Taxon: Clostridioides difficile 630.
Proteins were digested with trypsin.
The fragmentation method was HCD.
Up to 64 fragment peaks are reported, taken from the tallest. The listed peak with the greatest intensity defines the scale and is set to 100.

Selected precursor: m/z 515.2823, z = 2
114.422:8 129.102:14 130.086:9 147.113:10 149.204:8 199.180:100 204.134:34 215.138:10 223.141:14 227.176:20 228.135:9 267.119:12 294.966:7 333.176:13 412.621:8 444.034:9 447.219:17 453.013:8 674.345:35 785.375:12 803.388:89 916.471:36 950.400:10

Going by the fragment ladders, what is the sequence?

The uncharged mass of the precursor at m/z 515.2823 (2+) is 1028.550 Da.

y ladder from the C-terminus, baseline water + proton = 19.018:
y1 147.113: +128.095 = K
y2 204.134: +57.021 = G
y3 333.176: +129.042 = E
y4 447.219: +114.043 = N
y6 674.345: +227.126 = possibly A + R, or L/I + N, or Q + V
y7 803.388: +129.043 = E
y8 916.471: +113.083 = L/I
Beyond the last y ion, up to the whole peptide (MH+): 113.09 = L/I

Reading, N- to C-terminus: LLE<gap 227.126>NEGK (unresolved stretches are given as masses). L stands for leucine or isoleucine, which have the same mass.

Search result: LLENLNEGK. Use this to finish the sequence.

The gap of 227.126 is NL, calculated 227.127.
Its calculated mass is 1028.550 Da, and the precursor gives 1028.550.

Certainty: 0.99
Fragment matches: y1 at 147.113, y2 at 204.134, y3 at 333.176, y4 at 447.219, y6 at 674.345, y7 at 803.388, y8 at 916.471, b2 at 227.176, y1-H2O at 129.102, y1-NH3 at 130.086, y7-H2O at 785.375, a2 at 199.180, int(NL) at 228.135